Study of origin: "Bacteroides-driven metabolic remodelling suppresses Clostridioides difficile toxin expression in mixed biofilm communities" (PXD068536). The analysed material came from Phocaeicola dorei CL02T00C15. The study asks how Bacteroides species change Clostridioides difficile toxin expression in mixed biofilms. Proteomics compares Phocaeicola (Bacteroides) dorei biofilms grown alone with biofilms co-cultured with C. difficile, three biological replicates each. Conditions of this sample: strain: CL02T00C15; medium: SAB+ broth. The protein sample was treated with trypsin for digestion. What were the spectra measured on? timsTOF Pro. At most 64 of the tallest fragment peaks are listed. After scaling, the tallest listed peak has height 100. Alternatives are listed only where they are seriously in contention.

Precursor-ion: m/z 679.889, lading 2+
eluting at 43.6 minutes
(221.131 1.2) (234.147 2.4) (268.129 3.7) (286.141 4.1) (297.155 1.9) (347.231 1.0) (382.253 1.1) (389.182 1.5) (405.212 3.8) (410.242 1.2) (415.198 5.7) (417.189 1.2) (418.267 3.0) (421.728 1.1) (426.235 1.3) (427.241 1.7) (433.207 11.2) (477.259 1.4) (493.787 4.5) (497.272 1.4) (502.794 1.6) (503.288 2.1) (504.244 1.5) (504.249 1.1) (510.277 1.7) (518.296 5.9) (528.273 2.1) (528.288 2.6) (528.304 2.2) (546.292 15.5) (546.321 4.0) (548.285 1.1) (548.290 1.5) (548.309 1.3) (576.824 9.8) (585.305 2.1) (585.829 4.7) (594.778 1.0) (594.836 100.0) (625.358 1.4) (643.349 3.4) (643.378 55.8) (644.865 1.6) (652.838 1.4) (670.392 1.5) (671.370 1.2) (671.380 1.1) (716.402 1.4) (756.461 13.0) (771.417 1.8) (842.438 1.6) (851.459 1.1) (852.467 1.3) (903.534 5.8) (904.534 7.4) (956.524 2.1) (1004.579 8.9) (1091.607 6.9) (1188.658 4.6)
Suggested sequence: AVPSTFIPQAISK - 0.99
PTMs: none | Theoretical neutral mass: 1357.7606 Da | Residues whose order the peaks leave open: A1-V2, S12-K13
Matched peaks:
(221.131 1.2)[unknown] (234.147 2.4)[y2] (268.129 3.7)[PST-H2O internal] (286.141 4.1)[PST internal] (297.155 1.9)[PQA internal] (347.231 1.0)[y3] (382.253 1.1)[unknown] (389.182 1.5)[unknown] (405.212 3.8)[unknown] (410.242 1.2)[IPQA internal] (415.198 5.7)[unknown] (417.189 1.2)[unknown] (418.267 3.0)[y4] (421.728 1.1)[unknown] (426.235 1.3)[unknown] (427.241 1.7)[unknown] (433.207 11.2)[PSTF internal] (477.259 1.4)[unknown] (493.787 4.5)[y9-H2O++] (497.272 1.4)[PQAIS internal] (502.794 1.6)[y9++] (503.288 2.1)[unknown] (504.244 1.5)[unknown] (504.249 1.1)[unknown] (510.277 1.7)[unknown] (518.296 5.9)[unknown] (528.273 2.1)[unknown] (528.288 2.6)[unknown] (528.304 2.2)[y5-H2O] (546.292 15.5)[PSTFI internal] (546.321 4.0)[y5] (548.285 1.1)[unknown] (548.290 1.5)[unknown] (548.309 1.3)[unknown] (576.824 9.8)[unknown] (585.305 2.1)[b6-H2O] (585.829 4.7)[y11-H2O++] (594.778 1.0)[unknown] (594.836 100.0)[y11++] (625.358 1.4)[y6-H2O] (643.349 3.4)[PSTFIP internal] (643.378 55.8)[y6] (644.865 1.6)[unknown] (652.838 1.4)[unknown] (670.392 1.5)[unknown] (671.370 1.2)[parent-NH3++] (671.380 1.1)[unknown] (716.402 1.4)[b7] (756.461 13.0)[y7] (771.417 1.8)[unknown] (842.438 1.6)[unknown] (851.459 1.1)[unknown] (852.467 1.3)[unknown] (903.534 5.8)[y8] (904.534 7.4)[unknown] (956.524 2.1)[unknown] (1004.579 8.9)[y9] (1091.607 6.9)[y10] (1188.658 4.6)[y11]